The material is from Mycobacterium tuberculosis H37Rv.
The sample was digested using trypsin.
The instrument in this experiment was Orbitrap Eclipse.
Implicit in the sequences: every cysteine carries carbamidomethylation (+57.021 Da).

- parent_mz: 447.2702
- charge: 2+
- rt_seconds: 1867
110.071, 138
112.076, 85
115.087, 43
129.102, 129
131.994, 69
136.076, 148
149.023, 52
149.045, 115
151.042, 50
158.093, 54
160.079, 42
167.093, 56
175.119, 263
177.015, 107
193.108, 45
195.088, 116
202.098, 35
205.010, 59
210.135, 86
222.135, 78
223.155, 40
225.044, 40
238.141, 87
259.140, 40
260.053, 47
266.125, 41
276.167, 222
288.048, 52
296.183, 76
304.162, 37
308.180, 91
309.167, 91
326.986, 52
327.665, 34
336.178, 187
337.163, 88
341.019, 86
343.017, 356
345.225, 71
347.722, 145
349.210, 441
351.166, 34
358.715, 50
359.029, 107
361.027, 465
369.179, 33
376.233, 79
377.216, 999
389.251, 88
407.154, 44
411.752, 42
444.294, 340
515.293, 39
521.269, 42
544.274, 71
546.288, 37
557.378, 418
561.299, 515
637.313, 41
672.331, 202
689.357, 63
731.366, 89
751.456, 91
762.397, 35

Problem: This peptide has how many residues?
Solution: Residue count: 9.

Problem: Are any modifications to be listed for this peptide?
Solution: None to report.

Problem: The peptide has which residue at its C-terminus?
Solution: Arginine, i.e. R.

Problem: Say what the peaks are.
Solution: y_1 175.119, y_3 345.225, y_4 444.294, y_5 557.378, y_6^2 347.722, y_7 751.456, y_7^2 376.233, y_8^2 411.752, b_4 337.163, y_1-NH3 158.093, b_4-H2O^2 160.079, a_2 115.087, a_4 309.167, int(AGH) 266.125, immonium H 110.071

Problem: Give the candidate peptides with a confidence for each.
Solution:
#1 AAGHIVAVR	99%

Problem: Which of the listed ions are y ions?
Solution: y1, y3, y4, y5, y6, y7 and y8.

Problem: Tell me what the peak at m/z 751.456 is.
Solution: The peak at m/z 751.456 comes from y_7, that is, the last 7 residues (GHIVAVR), charge 1+.

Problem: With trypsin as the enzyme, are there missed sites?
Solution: None present.